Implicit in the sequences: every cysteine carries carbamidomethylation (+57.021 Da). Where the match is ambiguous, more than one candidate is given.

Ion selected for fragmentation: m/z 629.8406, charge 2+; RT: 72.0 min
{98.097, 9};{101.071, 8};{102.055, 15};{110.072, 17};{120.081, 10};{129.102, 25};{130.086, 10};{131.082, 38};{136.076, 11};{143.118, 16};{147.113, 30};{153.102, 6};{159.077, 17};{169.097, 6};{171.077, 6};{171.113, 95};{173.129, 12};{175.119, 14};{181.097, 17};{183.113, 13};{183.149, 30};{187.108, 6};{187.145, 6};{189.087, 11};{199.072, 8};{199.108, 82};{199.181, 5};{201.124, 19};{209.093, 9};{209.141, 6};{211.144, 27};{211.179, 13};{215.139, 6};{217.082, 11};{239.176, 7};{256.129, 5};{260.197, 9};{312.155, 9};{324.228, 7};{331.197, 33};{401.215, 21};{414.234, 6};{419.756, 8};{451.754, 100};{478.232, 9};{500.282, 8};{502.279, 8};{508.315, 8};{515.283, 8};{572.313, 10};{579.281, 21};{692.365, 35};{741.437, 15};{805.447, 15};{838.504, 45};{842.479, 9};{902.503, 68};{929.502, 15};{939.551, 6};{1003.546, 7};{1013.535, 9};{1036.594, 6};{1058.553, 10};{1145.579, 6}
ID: SAPTPLLTM(+15.99)PSK, almost certain
Mass error: +2.2 ppm
Share of listed intensity explained: 45%
Bonds covered: 9 of 11
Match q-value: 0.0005
Measured neutral mass: 1257.667 Da
Peak assignments: 129.102 is y1-H2O, 130.086 is y1-NH3, 131.082 is a2, 147.113 is y1, 159.077 is b2, 256.129 is b3, 324.228 is internal-PLL, 331.197 is y3, 414.234 is y4-CH4SO, 419.756 is y8-CH4SO++, 451.754 is y8++, 478.232 is y4, 502.279 is y9++, 515.283 is y5-CH4SO, 572.313 is internal-PLLTM(+15.99), 579.281 is y5, 692.365 is y6, 805.447 is y7, 838.504 is y8-CH4SO, 902.503 is y8, 939.551 is y9-CH4SO, 1003.546 is y9

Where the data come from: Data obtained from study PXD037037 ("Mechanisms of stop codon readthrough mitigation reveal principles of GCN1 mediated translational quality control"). The study's record names Caenorhabditis elegans and Homo sapiens. Proteins were subjected to digestion with trypsin. Run on Q Exactive HF, fragmented with HCD.